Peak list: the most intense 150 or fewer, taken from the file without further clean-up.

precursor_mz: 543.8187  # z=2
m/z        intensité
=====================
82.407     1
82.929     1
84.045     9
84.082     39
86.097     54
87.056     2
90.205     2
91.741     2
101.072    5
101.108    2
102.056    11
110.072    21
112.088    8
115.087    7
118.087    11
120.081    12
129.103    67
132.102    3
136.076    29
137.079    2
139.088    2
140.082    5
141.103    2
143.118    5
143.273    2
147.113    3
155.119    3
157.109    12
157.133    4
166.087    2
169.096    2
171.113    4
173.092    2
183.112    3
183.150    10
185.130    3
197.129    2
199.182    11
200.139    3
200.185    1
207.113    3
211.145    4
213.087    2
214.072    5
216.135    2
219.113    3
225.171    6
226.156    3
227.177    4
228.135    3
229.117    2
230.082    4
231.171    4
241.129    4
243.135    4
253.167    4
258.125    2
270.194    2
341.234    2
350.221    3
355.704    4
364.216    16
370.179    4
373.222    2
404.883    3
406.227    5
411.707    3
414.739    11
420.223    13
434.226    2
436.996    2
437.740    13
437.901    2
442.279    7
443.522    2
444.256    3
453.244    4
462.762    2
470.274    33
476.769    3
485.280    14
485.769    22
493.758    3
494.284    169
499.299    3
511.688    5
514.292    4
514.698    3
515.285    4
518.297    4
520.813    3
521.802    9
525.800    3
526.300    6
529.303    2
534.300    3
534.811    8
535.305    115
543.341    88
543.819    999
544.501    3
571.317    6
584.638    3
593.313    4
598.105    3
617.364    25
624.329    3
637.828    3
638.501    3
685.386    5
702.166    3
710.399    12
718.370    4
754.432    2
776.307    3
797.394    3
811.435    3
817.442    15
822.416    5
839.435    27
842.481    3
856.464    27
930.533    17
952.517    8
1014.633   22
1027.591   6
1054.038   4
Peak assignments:
mz,ion
84.045,Imm-E-H2O
86.097,Imm-L/I
102.056,Imm-E
112.088,Imm-R-NH3
118.087,y1
231.171,y2
253.167,b2-NH3
270.194,b2
341.234,b3
355.704,b6-NH3²⁺
364.216,b6²⁺
420.223,b7-NH3²⁺
442.279,a4
453.244,b4-NH3
470.274,b4
476.769,b8-NH3²⁺
485.280,b8²⁺
534.811,parent-H2O²⁺
535.305,parent-NH3²⁺
543.819,parent²⁺
571.317,b5
617.364,y5
710.399,b6-NH3
817.442,y7
839.435,b7-NH3
856.464,b7
930.533,y8
952.517,b8-NH3
Best candidate: RLAETRELV (confidence 99%)
PTMs: none; Elemental formula: C46H83N15O15; Calculated monoisotopic mass: 1085.6193 Da; Mass error: +3.3 ppm; Intensity explained: 65%; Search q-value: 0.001; From protein: Glycogen synthase kinase-3 alpha (GSK3A, P49840); Location: 137-145; Protein's organism: Homo sapiens; Precursor neutral mass: 1085.623 Da; Order not fixed by the main ion series: none

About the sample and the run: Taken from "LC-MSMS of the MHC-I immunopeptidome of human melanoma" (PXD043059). The sample was prepared from Homo sapiens. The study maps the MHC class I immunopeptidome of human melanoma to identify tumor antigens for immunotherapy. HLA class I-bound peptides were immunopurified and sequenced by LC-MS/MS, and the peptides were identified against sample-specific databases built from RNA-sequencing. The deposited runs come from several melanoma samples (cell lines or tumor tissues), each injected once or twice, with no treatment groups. Conditions of this sample: extract: MHC class I immunoprecipitated peptides. Proteolytic digestion was not part of the sample preparation. Spectra were acquired on orbitrap.